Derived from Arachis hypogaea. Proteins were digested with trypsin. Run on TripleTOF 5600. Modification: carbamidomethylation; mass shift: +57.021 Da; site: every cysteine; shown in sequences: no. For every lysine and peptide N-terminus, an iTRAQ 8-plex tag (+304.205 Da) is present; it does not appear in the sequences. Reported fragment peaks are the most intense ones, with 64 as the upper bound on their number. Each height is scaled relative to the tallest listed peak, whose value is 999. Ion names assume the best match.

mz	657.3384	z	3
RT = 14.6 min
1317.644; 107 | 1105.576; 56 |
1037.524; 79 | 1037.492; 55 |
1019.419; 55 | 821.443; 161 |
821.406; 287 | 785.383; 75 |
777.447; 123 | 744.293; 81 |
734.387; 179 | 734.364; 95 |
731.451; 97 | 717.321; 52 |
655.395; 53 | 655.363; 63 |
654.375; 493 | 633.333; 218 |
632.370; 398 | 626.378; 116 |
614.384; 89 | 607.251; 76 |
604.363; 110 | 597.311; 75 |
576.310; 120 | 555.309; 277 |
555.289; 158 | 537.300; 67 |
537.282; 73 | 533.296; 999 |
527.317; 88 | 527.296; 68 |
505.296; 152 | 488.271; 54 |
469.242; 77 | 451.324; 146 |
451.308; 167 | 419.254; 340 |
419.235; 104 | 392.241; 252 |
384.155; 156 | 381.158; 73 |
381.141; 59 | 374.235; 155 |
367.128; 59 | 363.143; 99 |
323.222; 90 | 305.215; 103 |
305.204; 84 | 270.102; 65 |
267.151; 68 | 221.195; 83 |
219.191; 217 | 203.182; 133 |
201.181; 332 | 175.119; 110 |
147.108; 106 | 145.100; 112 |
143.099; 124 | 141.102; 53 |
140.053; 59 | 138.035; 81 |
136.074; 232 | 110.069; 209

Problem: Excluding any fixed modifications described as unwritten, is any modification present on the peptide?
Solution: The answer is no.

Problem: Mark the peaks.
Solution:
- 654.375: b3
- 821.406: y9
- 555.309: b2
- 392.241: b1
- 136.074: imm Y
- 633.333: y7
- 734.387: y8
- 576.310: y6
- 626.378: a3
- 175.119: y1
- 305.215: intact tag
- 527.317: a2
- 537.300: b2-H2O
- 1105.576: y12

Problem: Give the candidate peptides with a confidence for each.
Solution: SYVPNGNLSTGGSVTGR
Estimated probability: 99%